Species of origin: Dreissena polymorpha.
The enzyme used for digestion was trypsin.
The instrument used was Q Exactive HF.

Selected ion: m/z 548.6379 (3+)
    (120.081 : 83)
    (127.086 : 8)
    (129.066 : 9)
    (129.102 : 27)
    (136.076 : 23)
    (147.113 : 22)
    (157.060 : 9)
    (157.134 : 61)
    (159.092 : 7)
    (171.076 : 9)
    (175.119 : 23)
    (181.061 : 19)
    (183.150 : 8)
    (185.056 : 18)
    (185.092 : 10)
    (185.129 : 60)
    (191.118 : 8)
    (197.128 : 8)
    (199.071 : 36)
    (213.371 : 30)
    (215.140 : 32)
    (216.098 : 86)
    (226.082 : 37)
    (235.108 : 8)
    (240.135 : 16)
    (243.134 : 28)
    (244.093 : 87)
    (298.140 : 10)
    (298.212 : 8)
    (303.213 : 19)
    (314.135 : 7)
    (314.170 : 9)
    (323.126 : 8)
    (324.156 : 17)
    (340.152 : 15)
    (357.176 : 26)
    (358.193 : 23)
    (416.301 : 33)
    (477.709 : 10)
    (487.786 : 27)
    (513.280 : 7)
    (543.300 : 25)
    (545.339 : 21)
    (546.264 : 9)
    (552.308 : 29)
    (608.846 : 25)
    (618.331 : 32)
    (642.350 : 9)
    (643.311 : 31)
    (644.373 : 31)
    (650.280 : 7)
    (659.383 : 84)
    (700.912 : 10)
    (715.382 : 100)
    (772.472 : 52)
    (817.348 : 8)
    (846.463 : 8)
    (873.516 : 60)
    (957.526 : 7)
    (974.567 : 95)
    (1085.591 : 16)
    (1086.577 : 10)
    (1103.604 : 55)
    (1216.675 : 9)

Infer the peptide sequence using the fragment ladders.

The precursor m/z of 548.6379 at charge 3+ translates to a neutral mass of 1642.892 Da.

We read the y series from the C-terminus, starting from water plus a proton (19.018):
y1 147.113: +128.095 = K
y2 303.213: +156.100 = R
y3 416.301: +113.088 = L/I
y4 545.339: +129.038 = E
y5 659.383: +114.044 = N
y6 772.472: +113.089 = L/I
y7 873.516: +101.044 = T
y8 974.567: +101.051 = T
y9 1103.604: +129.037 = E
y10 1216.675: +113.071 = L/I
Last y ion to MH+: 427.22 = a gap (residues unknown)

b ladder, read from the N-terminal end, beginning with a proton (1.007):
b2 244.093: +243.086 = a mass that would fit D + Q, or E + N, or G + W
b3 357.176: +113.083 = L/I

Joining the ladders at b 357.176 and y 1216.675: 71.06 = A

From these steps alone: (243.086 Da)LALETTLNELRK. Leu and Ile weigh the same, so both are written L.

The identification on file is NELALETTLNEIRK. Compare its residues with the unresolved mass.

The gap of 243.086 is NE, calculated 243.086.
Whole peptide: calculated 1642.889 Da, measured 1642.892.

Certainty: 0.99
Fragment ions: 129.102 -> y1-H2O; 147.113 -> y1; 157.134 -> internal-LA-CO; 185.129 -> internal-LA; 197.128 -> internal-TL-H2O; 215.140 -> internal-TL; 216.098 -> a2; 226.082 -> b2-H2O; 243.134 -> internal-EL; 244.093 -> b2; 298.212 -> internal-LAL; 303.213 -> y2; 314.170 -> internal-ELA; 340.152 -> b3-NH3; 357.176 -> b3; 416.301 -> y3; 487.786 -> y8²⁺; 513.280 -> internal-NEIR; 543.300 -> y9-H2O²⁺; 545.339 -> y4; 552.308 -> y9²⁺; 608.846 -> y10²⁺; 642.350 -> y5-NH3; 644.373 -> y11²⁺; 659.383 -> y5; 700.912 -> y12²⁺; 772.472 -> y6; 873.516 -> y7; 957.526 -> y8-NH3; 974.567 -> y8; 1085.591 -> y9-H2O; 1086.577 -> y9-NH3; 1103.604 -> y9; 1216.675 -> y10